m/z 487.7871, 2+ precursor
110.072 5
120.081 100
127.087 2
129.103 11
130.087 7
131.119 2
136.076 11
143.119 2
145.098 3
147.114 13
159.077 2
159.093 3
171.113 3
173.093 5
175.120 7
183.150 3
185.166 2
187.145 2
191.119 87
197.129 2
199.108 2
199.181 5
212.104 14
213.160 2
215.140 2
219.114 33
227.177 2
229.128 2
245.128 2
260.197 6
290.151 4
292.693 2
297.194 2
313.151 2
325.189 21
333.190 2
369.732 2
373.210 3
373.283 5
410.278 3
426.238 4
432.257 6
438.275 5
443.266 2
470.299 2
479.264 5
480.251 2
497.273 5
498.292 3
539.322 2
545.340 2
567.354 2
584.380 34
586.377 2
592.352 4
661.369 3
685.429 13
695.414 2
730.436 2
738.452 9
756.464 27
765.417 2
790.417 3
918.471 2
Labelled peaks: y1 = 147.114, y2 = 260.197, y3 = 373.283, y5 = 584.380, y5^2+ = 292.693, y6 = 685.429, y7 = 756.464, b2 = 219.114, b3 = 290.151, y1-18 = 129.103, y1-17 = 130.087, y4-17 = 470.299, y5-17 = 567.354, y7-18 = 738.452, y7-18^2+ = 369.732, y8-18^2+ = 443.266, a2 = 191.119, internal-AT-28 = 145.098, internal-TP-28 = 171.113, internal-AT = 173.093, internal-TP = 199.108, internal-LL-28 = 199.181, internal-PN = 212.104, internal-LL = 227.177, internal-TPN = 313.151, internal-PNL = 325.189, internal-TPNL = 426.238, internal-PNLL = 438.275, imm F = 120.081
Peptide matches:
- AFATPNLLK	99%
Modifications: none; Calculated mass: 973.5597 Da; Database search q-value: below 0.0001

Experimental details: Protease: trypsin. Fragmentation type: HCD.